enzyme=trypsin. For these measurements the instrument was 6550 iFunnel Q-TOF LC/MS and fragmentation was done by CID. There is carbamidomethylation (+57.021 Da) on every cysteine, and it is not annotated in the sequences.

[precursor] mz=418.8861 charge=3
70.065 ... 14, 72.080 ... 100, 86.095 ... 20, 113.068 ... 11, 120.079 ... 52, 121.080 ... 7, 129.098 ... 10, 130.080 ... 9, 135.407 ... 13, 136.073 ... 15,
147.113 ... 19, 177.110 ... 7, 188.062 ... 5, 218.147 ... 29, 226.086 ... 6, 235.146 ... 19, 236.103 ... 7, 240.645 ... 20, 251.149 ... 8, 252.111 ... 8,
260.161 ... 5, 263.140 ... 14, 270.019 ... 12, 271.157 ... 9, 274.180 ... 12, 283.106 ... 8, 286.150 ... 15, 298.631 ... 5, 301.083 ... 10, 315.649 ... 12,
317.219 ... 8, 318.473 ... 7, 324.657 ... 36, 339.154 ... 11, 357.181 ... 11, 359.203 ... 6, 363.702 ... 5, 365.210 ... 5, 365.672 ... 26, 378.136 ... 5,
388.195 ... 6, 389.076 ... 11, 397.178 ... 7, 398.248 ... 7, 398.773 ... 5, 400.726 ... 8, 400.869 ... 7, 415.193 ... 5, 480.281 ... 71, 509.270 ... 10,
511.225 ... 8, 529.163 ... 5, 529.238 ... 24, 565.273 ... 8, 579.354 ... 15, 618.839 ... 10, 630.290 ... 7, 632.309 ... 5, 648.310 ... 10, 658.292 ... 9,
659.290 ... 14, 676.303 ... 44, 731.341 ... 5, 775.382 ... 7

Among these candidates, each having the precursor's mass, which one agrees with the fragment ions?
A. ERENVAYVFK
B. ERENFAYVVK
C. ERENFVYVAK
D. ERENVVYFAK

C. Totals of matched b and y ions: 4 for A, 6 for B, 12 for C and 5 for D.

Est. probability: 99%
Fragment ions: 72.08 -> imm. V | 120.08 -> imm. F | 147.11 -> y1+ | 218.15 -> y2+ | 235.15 -> internal-VY-CO | 240.65 -> y4++ | 263.14 -> internal-VY | 286.15 -> b2+ | 317.22 -> y3+ | 388.20 -> b6++ | 397.18 -> b3-H2O+ | 415.19 -> b3+ | 480.28 -> y4+ | 511.23 -> b4-H2O+ | 529.24 -> b4+ | 579.35 -> y5+ | 648.31 -> a5+ | 658.29 -> b5-H2O+ | 659.29 -> b5-NH3+ | 676.30 -> b5+ | 775.38 -> b6+